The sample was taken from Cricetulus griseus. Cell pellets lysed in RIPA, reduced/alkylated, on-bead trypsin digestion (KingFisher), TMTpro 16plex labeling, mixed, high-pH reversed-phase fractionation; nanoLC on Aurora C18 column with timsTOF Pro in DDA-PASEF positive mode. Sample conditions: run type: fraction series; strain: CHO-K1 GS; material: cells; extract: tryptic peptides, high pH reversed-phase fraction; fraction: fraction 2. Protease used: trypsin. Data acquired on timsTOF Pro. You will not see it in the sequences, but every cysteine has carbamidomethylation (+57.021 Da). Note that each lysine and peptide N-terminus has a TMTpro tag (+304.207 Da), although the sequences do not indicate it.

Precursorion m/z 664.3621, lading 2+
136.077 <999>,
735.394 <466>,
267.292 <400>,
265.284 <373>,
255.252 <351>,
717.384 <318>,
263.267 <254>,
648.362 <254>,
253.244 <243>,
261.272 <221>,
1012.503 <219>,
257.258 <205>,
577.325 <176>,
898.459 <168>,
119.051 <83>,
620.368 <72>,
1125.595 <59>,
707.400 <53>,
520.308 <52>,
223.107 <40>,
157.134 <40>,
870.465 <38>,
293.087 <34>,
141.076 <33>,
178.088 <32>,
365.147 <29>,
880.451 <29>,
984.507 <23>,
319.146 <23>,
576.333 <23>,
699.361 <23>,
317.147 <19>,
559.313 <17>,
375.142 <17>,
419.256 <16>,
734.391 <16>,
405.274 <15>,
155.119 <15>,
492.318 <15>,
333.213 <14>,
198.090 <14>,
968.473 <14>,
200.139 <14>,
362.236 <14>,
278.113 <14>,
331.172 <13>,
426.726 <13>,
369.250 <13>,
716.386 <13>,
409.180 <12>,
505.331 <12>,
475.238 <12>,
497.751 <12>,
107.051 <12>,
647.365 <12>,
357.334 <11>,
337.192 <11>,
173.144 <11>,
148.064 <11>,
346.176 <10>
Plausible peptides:
* GGTGASYNLAI (99%)
Modifications: only the fixed ones | Molecular formula: C52[13C]7H95N13[15N]2O19 | Intensity explained: 53% | Bonds covered: 9 of 10 | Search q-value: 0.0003 | Organism: Cricetulus griseus | Residues whose order the peaks leave open: A10-I11
Peaks accounted for:
362.236  b1+
419.256  b2+
520.308  b3+
577.325  b4+
648.362  b5+
735.394  b6+
898.459  b7+
1012.503  b8+
1125.595  b9+
559.313  b4-H2O+
717.384  b6-H2O+
880.451  b7-H2O+
492.318  a3+
620.368  a5+
707.400  a6+
870.465  a7+
984.507  a8+
278.113  int. YN
317.147  int. TGAS
365.147  int. SYN
136.077  Imm-Y